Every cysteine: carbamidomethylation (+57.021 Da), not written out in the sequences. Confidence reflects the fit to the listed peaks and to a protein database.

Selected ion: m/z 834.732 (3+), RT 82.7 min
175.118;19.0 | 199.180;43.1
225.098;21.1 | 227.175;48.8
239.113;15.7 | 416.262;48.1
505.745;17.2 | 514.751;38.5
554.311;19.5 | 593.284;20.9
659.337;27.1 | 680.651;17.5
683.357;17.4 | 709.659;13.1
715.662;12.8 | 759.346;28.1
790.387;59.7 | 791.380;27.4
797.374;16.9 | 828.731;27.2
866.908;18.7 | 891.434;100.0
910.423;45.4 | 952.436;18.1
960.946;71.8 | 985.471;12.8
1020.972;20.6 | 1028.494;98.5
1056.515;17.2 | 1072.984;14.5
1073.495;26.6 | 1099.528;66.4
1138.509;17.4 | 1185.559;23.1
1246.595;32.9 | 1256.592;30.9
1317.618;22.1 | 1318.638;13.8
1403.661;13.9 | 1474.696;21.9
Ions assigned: 175.118 -> y_1 +R, 416.262 -> y_3 +LQ, 790.387 -> y_6 +MQD, 891.434 -> y_7 +T, 1028.494 -> y_8 +H, 514.751 -> y_8(2+), 1099.528 -> y_9 +A, 1246.595 -> y_10 +F, 866.908 -> y_16(2+), 910.423 -> y_17(2+) +S, 960.946 -> y_18(2+) +T, 1072.984 -> y_20(2+) +SH, 715.662 -> y_20(3+), 1138.509 -> y_21(2+) +M, 759.346 -> y_21(3+), 227.175 -> b_2 +IL, 683.357 -> b_6, 985.471 -> b_10, 1056.515 -> b_11 +A, 1185.559 -> b_12 +E, 593.284 -> b_12(2+), 1256.592 -> b_13 +A, 1403.661 -> b_14 +F, 1474.696 -> b_15 +A, 505.745 -> y_8-H2O(2+), 952.436 -> y_18-NH3(2+), 1020.972 -> y_19-NH3(2+), 797.374 -> b_16-H2O(2+), 199.180 -> a_2, 828.731 -> precursor-H2O(3+), 225.098 -> int SH, 239.113 -> int HT, 1073.495 -> y_20(2+)+i
Hits:
- ILMSHTSGSAAEAFAHTMQDLQR | 0.99
Molecular formula: C105H168N32O35S2
Calculated mass: 2501.1791 Da
Share of listed intensity explained: 89%
Bond coverage: 15 of 22
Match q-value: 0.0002
Species: Homo sapiens

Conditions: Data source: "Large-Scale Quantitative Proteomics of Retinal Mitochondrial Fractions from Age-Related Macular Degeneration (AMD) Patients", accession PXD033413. Biological source: Homo sapiens. Conditions of this sample: material: retinal pigment epithelium, organelle-enriched fraction; clinical group: early AMD (Minnesota Grading System stage 2). Proteins were proteolysed with trypsin. MS instrument: Orbitrap Fusion Lumos.